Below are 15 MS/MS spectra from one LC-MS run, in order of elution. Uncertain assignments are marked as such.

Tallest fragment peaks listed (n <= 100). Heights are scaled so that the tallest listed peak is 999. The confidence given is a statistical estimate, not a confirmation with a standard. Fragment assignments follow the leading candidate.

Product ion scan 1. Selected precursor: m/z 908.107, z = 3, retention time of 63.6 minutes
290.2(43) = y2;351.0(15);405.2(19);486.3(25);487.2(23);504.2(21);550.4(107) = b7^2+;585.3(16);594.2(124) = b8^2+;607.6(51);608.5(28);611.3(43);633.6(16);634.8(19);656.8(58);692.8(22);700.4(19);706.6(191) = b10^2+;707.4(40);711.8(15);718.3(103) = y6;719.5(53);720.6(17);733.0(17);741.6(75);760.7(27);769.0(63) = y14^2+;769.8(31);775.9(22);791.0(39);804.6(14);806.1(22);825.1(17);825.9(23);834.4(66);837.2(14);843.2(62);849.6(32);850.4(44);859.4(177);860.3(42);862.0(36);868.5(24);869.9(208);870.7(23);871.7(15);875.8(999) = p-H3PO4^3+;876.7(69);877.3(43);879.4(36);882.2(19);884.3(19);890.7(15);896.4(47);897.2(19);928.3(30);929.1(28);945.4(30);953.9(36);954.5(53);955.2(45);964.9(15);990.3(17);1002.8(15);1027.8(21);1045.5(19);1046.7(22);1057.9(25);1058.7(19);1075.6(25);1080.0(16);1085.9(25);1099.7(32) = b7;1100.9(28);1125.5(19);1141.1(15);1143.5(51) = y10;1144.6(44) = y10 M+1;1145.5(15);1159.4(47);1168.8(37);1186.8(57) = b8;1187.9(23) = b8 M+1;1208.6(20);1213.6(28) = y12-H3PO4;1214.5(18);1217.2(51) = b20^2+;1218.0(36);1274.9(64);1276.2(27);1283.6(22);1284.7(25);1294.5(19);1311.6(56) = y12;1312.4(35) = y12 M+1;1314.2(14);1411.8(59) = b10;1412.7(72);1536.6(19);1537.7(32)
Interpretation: [+229.1629]-K[+229.1629]LAAGAESPQPASGNS[+79.9663]PSEDDR (fairly high); [+229.1629]-K[+229.1629]LAAGAESPQPAS[+79.9663]GNSPSEDDR (very low)
Too few site-determining ions to place the modification firmly.

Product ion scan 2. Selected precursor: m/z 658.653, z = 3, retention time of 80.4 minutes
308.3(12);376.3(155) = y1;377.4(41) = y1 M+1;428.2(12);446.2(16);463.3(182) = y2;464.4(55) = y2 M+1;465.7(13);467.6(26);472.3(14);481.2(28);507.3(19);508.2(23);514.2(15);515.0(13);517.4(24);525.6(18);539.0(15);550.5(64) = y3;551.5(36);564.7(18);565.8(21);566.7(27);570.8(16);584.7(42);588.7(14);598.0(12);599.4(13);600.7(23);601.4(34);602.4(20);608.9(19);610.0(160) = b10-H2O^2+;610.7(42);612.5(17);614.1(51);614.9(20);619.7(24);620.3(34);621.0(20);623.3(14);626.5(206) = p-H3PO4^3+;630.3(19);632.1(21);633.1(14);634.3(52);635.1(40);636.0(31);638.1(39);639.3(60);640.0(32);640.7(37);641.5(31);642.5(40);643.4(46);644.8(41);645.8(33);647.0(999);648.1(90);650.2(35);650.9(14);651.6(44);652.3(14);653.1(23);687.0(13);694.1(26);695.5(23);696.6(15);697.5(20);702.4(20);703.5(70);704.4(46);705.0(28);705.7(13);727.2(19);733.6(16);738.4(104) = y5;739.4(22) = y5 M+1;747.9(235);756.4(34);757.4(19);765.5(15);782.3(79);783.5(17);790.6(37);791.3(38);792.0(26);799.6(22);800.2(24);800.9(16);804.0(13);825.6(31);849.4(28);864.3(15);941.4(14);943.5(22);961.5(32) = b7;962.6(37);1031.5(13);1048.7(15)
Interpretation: [+229.1629]-SSSFGS[+79.9663]VSTSSTSSK[+229.1629] (low); [+229.1629]-SSSFGSVS[+79.9663]TSSTSSK[+229.1629] (very low); [+229.1629]-SSS[+79.9663]FGSVSTSSTSSK[+229.1629] (very low); [+229.1629]-SS[+79.9663]SFGSVSTSSTSSK[+229.1629] (very low)
Too few site-determining ions to place the modification firmly.

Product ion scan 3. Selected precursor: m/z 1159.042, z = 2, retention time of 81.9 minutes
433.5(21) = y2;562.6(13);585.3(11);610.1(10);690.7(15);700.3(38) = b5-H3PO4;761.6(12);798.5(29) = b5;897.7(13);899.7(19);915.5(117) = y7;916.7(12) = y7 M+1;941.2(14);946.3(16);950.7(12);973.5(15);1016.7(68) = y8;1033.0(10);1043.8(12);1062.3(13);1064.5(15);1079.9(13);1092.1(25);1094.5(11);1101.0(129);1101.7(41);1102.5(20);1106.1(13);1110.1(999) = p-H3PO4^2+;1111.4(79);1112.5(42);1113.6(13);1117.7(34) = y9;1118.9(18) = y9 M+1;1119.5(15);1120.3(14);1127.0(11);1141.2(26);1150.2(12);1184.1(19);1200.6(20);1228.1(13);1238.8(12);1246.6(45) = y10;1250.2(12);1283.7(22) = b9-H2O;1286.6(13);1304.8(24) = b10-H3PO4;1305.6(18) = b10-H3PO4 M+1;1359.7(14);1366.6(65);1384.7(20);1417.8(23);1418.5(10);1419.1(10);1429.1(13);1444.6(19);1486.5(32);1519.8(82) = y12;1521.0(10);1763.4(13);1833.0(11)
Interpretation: [+229.1629]-SAS[+79.9663]QDC[+57.0215]IETTPGAQEGK[+229.1629] (low); [+229.1629]-S[+79.9663]ASQDC[+57.0215]IETTPGAQEGK[+229.1629] (low)
Too few site-determining ions to place the modification firmly.

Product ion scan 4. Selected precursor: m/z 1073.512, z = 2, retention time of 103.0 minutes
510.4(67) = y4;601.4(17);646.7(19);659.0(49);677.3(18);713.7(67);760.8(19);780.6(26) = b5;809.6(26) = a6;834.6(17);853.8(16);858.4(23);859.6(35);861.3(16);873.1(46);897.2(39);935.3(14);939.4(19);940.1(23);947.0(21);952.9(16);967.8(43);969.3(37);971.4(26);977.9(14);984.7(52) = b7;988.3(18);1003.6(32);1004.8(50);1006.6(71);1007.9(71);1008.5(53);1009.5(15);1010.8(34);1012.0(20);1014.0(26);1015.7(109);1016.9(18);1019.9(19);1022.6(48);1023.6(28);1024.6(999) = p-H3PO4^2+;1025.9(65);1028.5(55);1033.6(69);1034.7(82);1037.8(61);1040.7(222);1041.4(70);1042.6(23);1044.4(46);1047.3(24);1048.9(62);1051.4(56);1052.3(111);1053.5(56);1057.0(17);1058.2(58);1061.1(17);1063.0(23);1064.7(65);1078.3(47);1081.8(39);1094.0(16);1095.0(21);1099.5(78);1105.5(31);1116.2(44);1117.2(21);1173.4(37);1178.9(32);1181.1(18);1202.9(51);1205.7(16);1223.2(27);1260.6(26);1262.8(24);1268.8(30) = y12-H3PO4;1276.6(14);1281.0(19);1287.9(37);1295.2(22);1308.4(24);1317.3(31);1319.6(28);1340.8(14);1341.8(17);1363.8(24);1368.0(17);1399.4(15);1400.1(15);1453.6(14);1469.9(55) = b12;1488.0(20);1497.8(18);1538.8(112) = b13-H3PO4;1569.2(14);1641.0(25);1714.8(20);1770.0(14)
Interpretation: [+229.1629]-AQTSYGFATLAES[+79.9663]PHTR (fairly high)

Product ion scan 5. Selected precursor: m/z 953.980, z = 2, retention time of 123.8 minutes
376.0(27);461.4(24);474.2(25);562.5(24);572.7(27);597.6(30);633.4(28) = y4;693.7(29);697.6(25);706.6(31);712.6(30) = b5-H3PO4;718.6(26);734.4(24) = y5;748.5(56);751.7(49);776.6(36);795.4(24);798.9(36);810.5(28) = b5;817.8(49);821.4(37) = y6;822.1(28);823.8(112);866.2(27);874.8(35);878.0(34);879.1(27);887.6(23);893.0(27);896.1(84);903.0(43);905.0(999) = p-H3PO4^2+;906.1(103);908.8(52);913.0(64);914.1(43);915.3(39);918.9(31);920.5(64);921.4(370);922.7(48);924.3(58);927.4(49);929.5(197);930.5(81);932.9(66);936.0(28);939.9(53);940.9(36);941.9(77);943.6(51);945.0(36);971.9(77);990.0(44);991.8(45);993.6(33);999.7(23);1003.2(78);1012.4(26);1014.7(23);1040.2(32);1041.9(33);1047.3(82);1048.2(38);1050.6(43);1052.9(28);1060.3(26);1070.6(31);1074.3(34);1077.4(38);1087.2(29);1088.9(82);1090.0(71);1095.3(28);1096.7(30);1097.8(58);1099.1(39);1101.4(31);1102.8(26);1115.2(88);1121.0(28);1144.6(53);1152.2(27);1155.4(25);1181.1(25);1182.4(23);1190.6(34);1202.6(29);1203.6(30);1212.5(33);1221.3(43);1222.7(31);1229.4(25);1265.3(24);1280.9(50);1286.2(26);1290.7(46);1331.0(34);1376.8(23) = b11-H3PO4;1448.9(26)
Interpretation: [+229.1629]-QGS[+79.9663]LDIYSTAEGK[+229.1629] (high)

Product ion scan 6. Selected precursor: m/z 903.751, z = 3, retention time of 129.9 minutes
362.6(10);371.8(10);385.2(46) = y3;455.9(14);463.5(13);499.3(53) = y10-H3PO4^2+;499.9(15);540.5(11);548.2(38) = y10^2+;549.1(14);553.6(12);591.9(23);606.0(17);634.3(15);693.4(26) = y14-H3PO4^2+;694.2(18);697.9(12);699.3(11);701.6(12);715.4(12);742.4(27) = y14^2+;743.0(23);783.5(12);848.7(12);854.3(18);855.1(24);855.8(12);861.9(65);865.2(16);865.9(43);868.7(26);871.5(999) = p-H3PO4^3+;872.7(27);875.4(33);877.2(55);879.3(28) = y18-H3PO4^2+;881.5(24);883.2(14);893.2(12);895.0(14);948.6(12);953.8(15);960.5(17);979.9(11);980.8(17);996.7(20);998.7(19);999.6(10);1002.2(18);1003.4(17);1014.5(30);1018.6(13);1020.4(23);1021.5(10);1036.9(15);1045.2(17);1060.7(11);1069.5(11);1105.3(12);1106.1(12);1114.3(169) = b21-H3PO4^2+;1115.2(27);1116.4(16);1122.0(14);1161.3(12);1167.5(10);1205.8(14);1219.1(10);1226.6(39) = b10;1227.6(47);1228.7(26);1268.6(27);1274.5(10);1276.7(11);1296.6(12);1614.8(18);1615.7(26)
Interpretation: [+229.1629]-ATFSSMSGLDSVSDSGEGRGS[+79.9663]PLR (fairly high); [+229.1629]-ATFSSMSGLDSVSDS[+79.9663]GEGRGSPLR (very low)
Too few site-determining ions to place the modification firmly.

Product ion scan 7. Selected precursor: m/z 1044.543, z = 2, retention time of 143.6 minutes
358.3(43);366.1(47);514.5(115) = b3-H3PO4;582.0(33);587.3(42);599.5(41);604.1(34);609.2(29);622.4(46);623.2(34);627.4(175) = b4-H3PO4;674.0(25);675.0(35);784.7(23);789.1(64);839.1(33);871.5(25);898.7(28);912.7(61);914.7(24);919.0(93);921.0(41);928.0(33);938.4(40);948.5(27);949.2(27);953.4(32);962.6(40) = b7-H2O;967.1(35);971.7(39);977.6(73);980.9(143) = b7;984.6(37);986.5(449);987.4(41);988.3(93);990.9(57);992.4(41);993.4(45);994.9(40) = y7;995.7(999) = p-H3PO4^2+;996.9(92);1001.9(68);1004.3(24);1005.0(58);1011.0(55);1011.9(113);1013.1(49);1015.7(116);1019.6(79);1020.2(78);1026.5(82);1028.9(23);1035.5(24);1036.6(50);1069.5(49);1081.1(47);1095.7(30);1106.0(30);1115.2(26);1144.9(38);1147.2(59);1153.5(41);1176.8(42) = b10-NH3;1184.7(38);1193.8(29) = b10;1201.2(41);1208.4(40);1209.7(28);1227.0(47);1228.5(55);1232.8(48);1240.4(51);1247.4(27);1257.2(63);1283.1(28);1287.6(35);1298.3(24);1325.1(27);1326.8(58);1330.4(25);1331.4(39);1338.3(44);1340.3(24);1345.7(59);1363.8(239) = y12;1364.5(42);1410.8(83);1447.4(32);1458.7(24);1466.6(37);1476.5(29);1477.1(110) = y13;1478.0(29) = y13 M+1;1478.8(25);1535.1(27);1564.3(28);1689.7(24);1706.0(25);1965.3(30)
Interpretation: [+229.1629]-QSS[+79.9663]LPGTGGVASDFVK[+229.1629] (medium); [+229.1629]-QS[+79.9663]SLPGTGGVASDFVK[+229.1629] (very low)
Too few site-determining ions to place the modification firmly.

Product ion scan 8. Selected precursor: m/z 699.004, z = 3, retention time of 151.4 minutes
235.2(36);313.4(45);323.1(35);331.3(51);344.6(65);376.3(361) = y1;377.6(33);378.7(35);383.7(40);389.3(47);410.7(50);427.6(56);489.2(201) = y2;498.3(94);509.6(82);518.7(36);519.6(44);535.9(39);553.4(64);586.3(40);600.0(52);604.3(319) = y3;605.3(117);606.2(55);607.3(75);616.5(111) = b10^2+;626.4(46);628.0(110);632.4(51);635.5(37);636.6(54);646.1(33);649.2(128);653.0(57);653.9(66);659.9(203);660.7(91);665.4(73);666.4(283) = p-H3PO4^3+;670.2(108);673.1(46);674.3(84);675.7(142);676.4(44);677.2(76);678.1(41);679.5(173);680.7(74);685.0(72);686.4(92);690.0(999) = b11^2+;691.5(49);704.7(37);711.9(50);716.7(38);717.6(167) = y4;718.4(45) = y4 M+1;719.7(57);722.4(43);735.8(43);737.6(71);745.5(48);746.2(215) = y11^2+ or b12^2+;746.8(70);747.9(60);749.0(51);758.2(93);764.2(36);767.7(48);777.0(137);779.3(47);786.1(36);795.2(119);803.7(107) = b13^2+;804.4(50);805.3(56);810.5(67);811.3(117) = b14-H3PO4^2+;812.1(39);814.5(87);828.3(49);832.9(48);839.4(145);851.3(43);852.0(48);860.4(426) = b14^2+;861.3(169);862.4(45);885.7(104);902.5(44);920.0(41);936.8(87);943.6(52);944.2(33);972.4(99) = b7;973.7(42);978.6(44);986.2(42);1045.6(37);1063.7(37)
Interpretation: [+229.1629]-SNSSEAS[+79.9663]SGDFLDLK[+229.1629] (very low); [+229.1629]-SNS[+79.9663]SEASSGDFLDLK[+229.1629] (very low); [+229.1629]-SNSSEASS[+79.9663]GDFLDLK[+229.1629] (very low); [+229.1629]-SNSS[+79.9663]EASSGDFLDLK[+229.1629] (very low)
Too few site-determining ions to place the modification firmly.

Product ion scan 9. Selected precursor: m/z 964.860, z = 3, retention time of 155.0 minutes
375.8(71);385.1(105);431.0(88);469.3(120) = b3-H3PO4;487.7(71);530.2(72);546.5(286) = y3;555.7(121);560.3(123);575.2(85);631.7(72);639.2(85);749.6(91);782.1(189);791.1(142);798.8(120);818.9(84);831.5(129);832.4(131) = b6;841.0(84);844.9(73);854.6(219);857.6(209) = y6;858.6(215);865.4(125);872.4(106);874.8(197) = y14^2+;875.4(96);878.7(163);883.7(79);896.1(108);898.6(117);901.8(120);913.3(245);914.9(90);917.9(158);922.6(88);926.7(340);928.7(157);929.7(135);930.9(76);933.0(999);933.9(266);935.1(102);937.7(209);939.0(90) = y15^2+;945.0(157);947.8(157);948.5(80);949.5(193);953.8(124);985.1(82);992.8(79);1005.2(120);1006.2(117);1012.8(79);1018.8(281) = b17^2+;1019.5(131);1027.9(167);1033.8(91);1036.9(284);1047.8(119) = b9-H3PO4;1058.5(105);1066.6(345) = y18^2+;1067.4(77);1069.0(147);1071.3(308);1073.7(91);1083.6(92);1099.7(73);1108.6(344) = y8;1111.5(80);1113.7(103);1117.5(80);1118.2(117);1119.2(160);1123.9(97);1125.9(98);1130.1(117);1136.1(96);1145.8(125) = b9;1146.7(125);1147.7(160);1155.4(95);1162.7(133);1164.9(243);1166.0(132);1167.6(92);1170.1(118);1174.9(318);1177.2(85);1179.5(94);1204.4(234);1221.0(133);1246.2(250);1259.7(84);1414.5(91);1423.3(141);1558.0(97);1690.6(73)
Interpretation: [+229.1629]-GS[+79.9663]LPPAALEPQTTVIHNPVDGIK[+229.1629] (fairly high)

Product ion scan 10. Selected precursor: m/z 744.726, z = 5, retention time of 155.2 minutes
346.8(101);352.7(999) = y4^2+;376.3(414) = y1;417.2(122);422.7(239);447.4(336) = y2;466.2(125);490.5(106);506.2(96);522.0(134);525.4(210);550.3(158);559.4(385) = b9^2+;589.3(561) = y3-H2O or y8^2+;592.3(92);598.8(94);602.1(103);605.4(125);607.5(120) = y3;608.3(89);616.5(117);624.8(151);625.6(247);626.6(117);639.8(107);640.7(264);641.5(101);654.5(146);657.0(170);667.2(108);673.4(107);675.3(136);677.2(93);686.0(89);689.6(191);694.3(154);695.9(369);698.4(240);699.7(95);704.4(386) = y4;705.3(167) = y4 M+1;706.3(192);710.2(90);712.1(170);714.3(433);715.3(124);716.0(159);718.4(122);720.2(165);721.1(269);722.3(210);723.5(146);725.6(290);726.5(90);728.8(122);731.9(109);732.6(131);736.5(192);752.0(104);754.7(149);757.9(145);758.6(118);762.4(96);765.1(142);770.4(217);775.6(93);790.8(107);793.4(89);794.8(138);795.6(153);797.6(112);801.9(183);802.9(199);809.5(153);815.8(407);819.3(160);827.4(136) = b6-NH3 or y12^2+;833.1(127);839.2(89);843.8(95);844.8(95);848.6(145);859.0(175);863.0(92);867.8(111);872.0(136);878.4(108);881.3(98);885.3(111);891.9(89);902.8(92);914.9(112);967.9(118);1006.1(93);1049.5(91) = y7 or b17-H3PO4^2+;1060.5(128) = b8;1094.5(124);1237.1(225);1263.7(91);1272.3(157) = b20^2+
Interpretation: [+229.1629]-EGTQQASEGYFSQS[+79.9663]QEEEFAQSEEPC[+57.0215]AK[+229.1629] (medium); [+229.1629]-EGTQQASEGYFS[+79.9663]QSQEEEFAQSEEPC[+57.0215]AK[+229.1629] (very low)
Too few site-determining ions to place the modification firmly.

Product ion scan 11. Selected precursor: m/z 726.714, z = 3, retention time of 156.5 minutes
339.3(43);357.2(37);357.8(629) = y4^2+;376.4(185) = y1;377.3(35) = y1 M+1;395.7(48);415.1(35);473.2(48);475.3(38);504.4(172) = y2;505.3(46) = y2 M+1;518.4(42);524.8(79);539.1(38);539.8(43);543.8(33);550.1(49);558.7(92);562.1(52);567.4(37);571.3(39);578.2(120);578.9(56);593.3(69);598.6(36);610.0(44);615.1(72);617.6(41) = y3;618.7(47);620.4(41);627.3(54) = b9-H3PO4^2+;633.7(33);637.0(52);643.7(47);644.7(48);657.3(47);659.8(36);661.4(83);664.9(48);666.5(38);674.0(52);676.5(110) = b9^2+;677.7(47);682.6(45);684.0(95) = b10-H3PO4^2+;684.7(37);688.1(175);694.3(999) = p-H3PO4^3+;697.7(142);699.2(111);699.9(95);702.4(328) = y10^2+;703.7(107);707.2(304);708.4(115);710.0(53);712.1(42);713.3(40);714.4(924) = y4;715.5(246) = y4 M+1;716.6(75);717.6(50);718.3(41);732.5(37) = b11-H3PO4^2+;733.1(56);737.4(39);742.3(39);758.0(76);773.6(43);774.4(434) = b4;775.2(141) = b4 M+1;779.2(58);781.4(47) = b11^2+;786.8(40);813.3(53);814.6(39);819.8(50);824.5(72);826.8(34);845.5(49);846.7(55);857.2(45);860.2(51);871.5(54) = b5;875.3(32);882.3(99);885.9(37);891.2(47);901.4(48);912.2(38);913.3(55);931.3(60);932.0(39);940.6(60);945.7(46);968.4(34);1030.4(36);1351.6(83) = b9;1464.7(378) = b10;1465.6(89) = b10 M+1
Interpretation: [+229.1629]-TEWQPS[+79.9663]PTDIPLQK[+229.1629] (fairly high); [+229.1629]-TEWQPSPT[+79.9663]DIPLQK[+229.1629] (very low)
Too few site-determining ions to place the modification firmly.

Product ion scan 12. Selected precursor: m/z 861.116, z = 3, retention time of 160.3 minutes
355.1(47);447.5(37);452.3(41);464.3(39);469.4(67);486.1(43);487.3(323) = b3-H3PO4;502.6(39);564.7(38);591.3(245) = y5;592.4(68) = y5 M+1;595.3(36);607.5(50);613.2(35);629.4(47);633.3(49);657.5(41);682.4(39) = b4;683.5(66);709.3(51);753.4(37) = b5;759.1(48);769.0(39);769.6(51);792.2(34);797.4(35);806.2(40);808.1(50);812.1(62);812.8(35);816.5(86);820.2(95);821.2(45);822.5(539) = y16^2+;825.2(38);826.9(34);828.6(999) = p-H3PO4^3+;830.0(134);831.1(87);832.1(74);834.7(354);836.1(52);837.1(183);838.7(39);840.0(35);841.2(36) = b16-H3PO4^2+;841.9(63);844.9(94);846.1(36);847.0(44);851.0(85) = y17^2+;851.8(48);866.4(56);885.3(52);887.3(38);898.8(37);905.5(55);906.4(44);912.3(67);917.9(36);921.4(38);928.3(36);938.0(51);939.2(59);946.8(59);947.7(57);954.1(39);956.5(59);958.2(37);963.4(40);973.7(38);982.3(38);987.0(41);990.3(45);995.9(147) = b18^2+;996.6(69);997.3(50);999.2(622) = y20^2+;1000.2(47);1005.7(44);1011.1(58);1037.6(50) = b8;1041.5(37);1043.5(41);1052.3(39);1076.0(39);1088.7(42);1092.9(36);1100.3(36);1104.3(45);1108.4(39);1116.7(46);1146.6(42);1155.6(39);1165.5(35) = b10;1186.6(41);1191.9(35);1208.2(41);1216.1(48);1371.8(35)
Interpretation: [+229.1629]-TSS[+79.9663]PAQGVGASVSALRPDLGFVR (fairly high); [+229.1629]-TS[+79.9663]SPAQGVGASVSALRPDLGFVR (very low)
Too few site-determining ions to place the modification firmly.

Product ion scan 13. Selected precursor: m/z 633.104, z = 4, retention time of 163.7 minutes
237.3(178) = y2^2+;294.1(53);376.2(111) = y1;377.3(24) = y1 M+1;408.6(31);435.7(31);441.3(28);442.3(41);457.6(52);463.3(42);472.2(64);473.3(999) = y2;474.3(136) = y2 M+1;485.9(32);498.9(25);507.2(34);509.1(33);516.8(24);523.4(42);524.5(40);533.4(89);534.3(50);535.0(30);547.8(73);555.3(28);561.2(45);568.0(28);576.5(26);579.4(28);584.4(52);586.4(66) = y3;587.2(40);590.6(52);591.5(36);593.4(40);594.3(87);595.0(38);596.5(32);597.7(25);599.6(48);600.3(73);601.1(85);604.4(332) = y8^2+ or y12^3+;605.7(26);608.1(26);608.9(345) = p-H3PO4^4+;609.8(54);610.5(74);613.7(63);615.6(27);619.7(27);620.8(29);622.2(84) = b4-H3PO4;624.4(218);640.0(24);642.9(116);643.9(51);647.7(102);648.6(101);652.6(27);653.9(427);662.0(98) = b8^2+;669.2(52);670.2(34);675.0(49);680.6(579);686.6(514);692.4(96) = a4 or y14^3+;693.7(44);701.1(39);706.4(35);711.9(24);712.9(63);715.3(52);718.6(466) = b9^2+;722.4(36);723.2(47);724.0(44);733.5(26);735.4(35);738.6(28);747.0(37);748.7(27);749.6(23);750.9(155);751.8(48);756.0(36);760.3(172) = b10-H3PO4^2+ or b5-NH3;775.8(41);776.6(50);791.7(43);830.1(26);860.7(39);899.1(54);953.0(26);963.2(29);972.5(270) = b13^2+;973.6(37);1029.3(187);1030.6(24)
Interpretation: [+229.1629]-LLS[+79.9663]PGTSK[+229.1629]IT[+79.9663]PTELPK[+229.1629] (medium); [+229.1629]-LLSPGT[+79.9663]SK[+229.1629]IT[+79.9663]PTELPK[+229.1629] (very low); [+229.1629]-LLSPGTS[+79.9663]K[+229.1629]IT[+79.9663]PTELPK[+229.1629] (very low)
Too few site-determining ions to place the modification firmly.

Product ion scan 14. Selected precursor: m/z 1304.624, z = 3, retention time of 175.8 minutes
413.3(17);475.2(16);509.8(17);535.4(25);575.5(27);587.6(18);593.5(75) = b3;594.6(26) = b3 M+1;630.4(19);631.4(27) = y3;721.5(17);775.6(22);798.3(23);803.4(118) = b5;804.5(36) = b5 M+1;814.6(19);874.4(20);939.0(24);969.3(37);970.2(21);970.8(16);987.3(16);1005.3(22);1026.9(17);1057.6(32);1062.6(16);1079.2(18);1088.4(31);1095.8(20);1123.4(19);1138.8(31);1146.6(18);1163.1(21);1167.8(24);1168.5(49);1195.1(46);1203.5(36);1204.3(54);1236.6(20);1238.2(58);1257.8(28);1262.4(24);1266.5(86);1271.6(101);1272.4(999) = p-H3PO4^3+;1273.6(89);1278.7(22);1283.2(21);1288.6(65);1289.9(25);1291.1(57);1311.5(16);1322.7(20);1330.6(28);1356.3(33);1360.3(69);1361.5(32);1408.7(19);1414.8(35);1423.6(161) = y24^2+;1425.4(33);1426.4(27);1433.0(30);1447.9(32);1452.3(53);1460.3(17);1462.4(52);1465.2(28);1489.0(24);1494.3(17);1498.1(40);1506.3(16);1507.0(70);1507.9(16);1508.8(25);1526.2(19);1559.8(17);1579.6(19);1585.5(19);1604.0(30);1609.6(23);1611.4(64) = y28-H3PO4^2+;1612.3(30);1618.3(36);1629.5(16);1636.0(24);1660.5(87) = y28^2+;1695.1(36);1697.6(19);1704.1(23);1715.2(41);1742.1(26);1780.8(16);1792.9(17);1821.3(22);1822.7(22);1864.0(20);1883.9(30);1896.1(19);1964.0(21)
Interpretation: [+229.1629]-YTVPLPS[+79.9663]PVQDSENLSGESGSFYEGTDDK[+229.1629]VR (fairly high)

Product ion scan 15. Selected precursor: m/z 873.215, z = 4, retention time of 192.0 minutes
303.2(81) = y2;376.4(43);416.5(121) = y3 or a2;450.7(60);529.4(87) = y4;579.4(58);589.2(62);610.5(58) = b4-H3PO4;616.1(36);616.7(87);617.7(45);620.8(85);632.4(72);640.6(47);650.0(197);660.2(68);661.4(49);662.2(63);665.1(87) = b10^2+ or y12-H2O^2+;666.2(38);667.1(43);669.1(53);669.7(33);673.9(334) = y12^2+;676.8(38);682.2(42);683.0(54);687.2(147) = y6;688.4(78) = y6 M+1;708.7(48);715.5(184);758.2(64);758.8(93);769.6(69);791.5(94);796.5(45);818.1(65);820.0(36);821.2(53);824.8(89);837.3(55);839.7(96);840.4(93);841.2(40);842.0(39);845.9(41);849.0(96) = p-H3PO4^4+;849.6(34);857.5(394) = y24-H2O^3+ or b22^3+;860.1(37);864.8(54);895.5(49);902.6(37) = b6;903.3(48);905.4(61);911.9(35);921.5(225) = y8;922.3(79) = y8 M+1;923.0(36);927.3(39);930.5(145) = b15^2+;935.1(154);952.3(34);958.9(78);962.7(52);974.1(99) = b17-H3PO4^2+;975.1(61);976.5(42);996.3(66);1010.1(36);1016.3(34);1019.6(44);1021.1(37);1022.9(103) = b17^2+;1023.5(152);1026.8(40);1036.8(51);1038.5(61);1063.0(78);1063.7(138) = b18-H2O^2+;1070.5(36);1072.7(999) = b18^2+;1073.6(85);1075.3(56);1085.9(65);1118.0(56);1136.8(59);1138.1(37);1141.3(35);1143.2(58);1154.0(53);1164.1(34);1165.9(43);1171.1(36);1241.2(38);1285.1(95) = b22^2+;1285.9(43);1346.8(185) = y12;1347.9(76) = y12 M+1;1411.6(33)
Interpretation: [+229.1629]-TLPS[+79.9663]PPPEEAHLPLAGQVPSQLYAASLLQR (fairly high); [+229.1629]-T[+79.9663]LPSPPPEEAHLPLAGQVPSQLYAASLLQR (very low)
Too few site-determining ions to place the modification firmly.

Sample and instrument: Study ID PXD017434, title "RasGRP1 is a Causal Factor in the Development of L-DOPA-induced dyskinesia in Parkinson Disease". Taxon: Mus musculus. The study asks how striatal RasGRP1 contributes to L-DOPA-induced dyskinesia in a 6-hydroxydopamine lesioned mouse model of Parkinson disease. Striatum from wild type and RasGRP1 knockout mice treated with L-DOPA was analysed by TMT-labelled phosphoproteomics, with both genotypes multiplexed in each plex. Sample conditions: material: striatum; treatment: L-DOPA; extract: phosphopeptide enrichment (Fe-NTA). The enzyme used for digestion was trypsin. Instrument: Orbitrap Fusion, CID. Low-resolution MS/MS; allow 0.5 m/z on fragment masses.